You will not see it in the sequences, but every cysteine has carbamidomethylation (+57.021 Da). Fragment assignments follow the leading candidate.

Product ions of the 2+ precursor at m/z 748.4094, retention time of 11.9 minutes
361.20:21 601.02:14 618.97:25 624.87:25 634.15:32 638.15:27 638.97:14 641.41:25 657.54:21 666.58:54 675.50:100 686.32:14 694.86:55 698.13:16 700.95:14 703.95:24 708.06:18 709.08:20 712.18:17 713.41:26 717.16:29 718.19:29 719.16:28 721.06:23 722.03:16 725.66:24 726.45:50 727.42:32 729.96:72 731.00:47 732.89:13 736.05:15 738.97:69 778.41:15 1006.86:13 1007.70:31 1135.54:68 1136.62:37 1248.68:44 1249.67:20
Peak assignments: 361.20 -> y4, 641.41 -> y12++, 698.13 -> y13++, 1135.54 -> b10, 1248.68 -> b11, 624.87 -> b11++, 675.50 -> b12++, 703.95 -> b13++, 738.97 -> precursor-H2O++, 1136.62 -> b10 13C, 1249.67 -> b11 13C
Sequence: TIQVENSHLILTGA
Confidence: 75%
Precursor neutral mass: 1494.804 Da

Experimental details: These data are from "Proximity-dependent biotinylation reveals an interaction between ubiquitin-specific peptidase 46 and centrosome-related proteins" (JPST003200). Source organism: Mus musculus. Conditions of this sample: strain: Neuro2a; material: cells; treatment: biotin; extract: streptavidin pull-down, SDS-PAGE gel slice, in-gel trypsin digest; method: nanoLC C18, LTQ-Orbitrap Velos Pro, data-dependent CID. Digested with trypsin. Fragments were measured at unit resolution, so match them within 0.5 m/z.